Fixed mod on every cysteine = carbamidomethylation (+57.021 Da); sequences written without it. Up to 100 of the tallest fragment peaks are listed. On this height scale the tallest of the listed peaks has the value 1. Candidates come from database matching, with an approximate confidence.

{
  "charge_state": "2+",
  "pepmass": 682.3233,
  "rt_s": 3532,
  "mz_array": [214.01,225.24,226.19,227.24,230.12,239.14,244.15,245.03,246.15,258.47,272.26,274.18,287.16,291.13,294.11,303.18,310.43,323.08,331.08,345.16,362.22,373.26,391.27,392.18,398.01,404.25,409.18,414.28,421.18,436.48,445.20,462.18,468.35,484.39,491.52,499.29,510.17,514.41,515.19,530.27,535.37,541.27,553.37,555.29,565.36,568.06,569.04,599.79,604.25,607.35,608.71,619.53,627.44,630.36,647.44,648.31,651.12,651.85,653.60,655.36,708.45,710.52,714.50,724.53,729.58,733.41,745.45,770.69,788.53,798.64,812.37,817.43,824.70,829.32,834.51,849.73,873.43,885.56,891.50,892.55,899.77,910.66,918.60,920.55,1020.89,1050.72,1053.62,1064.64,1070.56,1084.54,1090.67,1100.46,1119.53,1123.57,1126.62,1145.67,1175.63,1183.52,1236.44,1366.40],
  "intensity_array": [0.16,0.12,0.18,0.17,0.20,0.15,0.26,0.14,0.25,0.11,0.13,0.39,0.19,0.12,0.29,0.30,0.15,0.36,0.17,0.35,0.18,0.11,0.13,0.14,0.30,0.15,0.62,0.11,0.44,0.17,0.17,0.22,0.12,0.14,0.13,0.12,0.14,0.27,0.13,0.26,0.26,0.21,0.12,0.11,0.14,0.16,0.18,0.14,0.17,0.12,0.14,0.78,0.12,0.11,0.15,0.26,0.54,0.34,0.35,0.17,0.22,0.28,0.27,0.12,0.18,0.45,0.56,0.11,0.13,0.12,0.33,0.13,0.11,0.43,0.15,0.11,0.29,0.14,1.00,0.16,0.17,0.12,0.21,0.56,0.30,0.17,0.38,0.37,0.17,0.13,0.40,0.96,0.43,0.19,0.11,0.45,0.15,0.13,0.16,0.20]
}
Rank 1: CIAQGTNPIDM[+15.9949]K (99%)
Modified residues: oxidation on M11
Cleavages seen: 8 of 11
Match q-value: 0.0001
Stretches of unproven order: C1-I2, P8-I9, M11-K12
Interpreted peaks: 891.50 y8+, 619.53 y5+, 409.18 y3+, 745.45 b7+, 733.41 y6+, 1090.67 y10+, 274.18 b2+, 345.16 b3+, 294.11 y2+, 530.27 b5+, 246.15 a2+, 445.20 a4+, 1070.56 b10+, 892.55 y8+ M+1, 834.51 y7+, 392.18 y3-NH3+, 391.27 y3-H2O+

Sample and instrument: Biological source: Leishmania donovani. Recorded for this sample: strain: HU3; material: promastigote cells; time: mid-logarithmic growth phase; medium: RPMI with 10% fetal bovine serum and hemin. Cleaved with trypsin. Recorded on LTQ Orbitrap Velos. The fragment scans are low resolution (about ±0.5 m/z).